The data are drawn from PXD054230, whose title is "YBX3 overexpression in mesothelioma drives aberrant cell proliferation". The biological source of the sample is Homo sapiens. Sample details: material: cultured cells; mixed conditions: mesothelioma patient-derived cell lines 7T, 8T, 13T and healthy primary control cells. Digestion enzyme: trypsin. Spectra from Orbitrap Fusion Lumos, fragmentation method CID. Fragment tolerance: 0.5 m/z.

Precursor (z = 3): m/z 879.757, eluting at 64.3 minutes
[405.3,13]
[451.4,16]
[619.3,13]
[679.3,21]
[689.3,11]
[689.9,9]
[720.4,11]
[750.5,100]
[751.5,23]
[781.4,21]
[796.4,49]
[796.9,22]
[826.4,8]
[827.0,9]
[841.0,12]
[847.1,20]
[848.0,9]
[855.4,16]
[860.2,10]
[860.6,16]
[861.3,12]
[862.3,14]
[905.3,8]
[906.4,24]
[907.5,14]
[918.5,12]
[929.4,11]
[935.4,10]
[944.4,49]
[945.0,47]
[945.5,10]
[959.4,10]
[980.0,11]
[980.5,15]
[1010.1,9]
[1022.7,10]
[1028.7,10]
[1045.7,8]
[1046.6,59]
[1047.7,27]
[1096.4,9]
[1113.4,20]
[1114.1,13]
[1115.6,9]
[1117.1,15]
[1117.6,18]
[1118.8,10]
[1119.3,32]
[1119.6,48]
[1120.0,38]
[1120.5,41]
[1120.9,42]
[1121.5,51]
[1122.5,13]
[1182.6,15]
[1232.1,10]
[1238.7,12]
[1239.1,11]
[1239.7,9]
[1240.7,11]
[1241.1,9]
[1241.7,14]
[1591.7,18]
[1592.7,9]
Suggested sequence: (tmtpro)-SSTVAPAQPDGAESEWTDVETR (confident, 99%)
Share of listed intensity explained: 44%
Bond coverage: 9 of 21
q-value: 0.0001
Protein match: Kinesin-like protein KIF23 (KIF23, Q02241)
Position in protein: 911-932
Measured neutral mass: 2636.249 Da
Residues whose order the peaks leave open: S1-V4, P6-A7, P9-E15, D18-V19, E20-T21
Peak annotations: 405.3 y3+ | 451.4 a2+ | 619.3 y5+ | 679.3 b4+ | 720.4 y6+ | 750.5 b5+ | 751.5 b5+ iso1 | 796.4 y14++ | 860.6 y15++ | 906.4 y7+ | 907.5 y7+ iso1 | 918.5 b7+ | 944.4 y17++ | 959.4 b16++ | 980.0 y18++ | 1010.1 b17++ | 1046.6 b8+ | 1047.7 b8+ iso1 | 1117.1 b19++ | 1232.1 b21++ | 1240.7 b10-H2O+ | 1241.7 b10-NH3+ | 1591.7 y14+ | 1592.7 y14+ iso1